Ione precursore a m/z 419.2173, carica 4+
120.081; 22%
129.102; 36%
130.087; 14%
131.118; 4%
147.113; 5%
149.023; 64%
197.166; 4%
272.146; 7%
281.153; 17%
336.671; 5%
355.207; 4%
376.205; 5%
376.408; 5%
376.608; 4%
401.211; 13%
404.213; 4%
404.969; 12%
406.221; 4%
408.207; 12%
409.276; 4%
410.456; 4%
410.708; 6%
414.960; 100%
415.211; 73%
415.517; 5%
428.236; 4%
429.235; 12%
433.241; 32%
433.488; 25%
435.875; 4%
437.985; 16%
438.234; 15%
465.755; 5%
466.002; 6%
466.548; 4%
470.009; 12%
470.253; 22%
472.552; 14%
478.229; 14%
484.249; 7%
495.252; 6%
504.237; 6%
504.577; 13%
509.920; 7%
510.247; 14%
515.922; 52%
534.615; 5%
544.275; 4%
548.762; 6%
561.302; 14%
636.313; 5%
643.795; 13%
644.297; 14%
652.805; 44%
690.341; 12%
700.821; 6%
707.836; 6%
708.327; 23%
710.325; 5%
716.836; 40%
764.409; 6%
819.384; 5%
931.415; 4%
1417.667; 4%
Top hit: KLQERAEEEEREK, probability 99%
Matched intensity: 56%; Source protein: Nuclear speckle splicing regulatory protein 1 (NSRP1, Q9H0G5); Taxon: Homo sapiens; Precursor neutral mass: 1672.840 Da
Ions assigned:
mz,ion
147.113,y1
561.302,y4
281.153,y4++
690.341,y5
819.384,y6
652.805,y10++
716.836,y11++
478.229,y11+++
515.922,y12+++
428.236,b7++
509.920,b12+++
129.102,y1-H2O
130.087,y1-NH3
544.275,y4-NH3
272.146,y4-H2O++
336.671,y5-H2O++
931.415,y7-NH3
643.795,y10-H2O++
644.297,y10-NH3++
707.836,y11-H2O++
708.327,y11-NH3++
355.207,b6-NH3++
484.249,b8-NH3++
548.762,b9-NH3++
414.960,precursor-NH3++++
415.211,precursor-NH3++++ M+1

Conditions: The biological material was derived from Homo sapiens. Conditions of this sample: strain: U2OS; extract: His10-SUMO-2 conjugate purification (denaturing). Proteins were digested with trypsin. Tandem mass spectra were obtained by HCD.